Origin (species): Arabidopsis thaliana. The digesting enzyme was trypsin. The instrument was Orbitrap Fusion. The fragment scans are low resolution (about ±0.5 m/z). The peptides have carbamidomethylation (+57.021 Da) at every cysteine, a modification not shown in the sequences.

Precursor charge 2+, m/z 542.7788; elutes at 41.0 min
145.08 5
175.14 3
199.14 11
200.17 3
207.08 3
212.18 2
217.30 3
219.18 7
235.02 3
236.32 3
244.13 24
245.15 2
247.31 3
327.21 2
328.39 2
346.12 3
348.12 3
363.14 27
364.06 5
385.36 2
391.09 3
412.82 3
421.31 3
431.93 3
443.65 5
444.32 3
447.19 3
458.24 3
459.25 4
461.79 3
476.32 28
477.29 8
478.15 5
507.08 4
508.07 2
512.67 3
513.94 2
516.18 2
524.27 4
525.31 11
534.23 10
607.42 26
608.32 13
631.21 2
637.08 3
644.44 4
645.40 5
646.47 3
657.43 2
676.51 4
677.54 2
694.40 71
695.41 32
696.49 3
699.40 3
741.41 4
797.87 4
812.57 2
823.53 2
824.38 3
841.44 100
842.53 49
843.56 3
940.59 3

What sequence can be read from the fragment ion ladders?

The precursor, m/z 542.7788 with charge state 2+, has neutral mass 1083.543 Da.

For the y series, read from the C-terminus and start from water plus a proton (19.018):
y1 175.14: +156.12 = R
y3 363.14: +188.00 = a gap consistent with G + M, or S + T
y4 476.32: +113.18 = L/I
y5 607.42: +131.10 = M
y6 694.40: +86.98 = S
y7 841.44: +147.04 = F
y8 940.59: +99.15 = V
Beyond the last y ion, up to the whole peptide (MH+): 143.96 = a gap consistent with G + S

Beginning at a proton (1.007), read the b ions from the N-terminus:
b2 145.08: +144.07 = a gap consistent with G + S
b3 244.13: +99.05 = V

Reading, N- to C-terminus: <gap 144.07>VFSML<gap 188.00>R (unresolved stretches are given as masses). L stands for leucine or isoleucine, which have the same mass.

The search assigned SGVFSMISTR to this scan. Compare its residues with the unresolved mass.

The gap of 144.07 is SG, calculated 144.053.
The gap of 188.00 is ST, calculated 188.080.
Whole peptide: calculated 1083.538 Da, measured 1083.543.

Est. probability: 0.99
Annotated peaks: 145.08 (b2+) | 175.14 (y1+) | 244.13 (b3+) | 363.14 (y3+) | 364.06 (y3+ isotope) | 458.24 (y4-H2O+) | 459.25 (y4-NH3+) | 476.32 (y4+) | 477.29 (y4+ isotope) | 607.42 (y5+) | 608.32 (y5+ isotope) | 694.40 (y6+) | 695.41 (y6+ isotope) | 824.38 (y7-NH3+) | 841.44 (y7+) | 842.53 (y7+ isotope) | 940.59 (y8+)